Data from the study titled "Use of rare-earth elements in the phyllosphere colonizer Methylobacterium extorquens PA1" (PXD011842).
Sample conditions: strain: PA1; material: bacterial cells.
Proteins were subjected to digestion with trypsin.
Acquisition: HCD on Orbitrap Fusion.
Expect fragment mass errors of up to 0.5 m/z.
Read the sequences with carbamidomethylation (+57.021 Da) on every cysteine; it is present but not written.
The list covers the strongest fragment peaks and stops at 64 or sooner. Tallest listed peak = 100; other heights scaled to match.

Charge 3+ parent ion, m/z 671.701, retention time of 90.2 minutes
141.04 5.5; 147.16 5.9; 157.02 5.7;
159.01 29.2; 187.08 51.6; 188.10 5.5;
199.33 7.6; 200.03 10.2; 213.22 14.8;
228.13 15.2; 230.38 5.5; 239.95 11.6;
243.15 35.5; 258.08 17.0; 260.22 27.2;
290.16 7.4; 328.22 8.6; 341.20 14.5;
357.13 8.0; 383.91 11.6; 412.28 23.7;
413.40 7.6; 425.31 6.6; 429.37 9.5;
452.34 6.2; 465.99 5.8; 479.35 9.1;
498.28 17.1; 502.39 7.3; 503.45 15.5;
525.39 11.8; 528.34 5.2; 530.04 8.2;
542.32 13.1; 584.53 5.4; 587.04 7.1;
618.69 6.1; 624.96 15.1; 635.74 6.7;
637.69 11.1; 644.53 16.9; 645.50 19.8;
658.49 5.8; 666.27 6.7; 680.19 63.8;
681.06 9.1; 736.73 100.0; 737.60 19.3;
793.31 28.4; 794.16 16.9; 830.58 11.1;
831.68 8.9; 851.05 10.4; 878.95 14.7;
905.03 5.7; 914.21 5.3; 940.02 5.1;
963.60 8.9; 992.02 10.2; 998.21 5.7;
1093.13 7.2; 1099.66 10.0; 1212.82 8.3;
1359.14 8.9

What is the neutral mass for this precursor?
Using (m/z − 1.00728) × 3, the mass is 2012.081 Da.

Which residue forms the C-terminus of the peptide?
K, lysine.

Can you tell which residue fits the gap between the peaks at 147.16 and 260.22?
The difference is 113.06, which corresponds to leucine or isoleucine (L/I), residue mass 113.08.

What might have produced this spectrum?
DAAGNILADGDAVTLIKDLK - high, 99%

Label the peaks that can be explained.
y1+: 147.16
y2+: 260.22
y4+: 503.45
y7+: 830.58
y11++: 587.04
y12++: 644.53
y13++: 680.19
y14++: 736.73
y15++: 793.31
y17++: 878.95
y18++: 914.21
b2+: 187.08
b3+: 258.08
b6+: 542.32
b7++: 328.22
y2-NH3+: 243.15
y18-H2O++: 905.03
b11-H2O++: 498.28
a2+: 159.01

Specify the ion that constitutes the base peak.
The signal at m/z 736.73 is annotated y14++: the last 14 residues (LADGDAVTLIKDLK), charge 2+.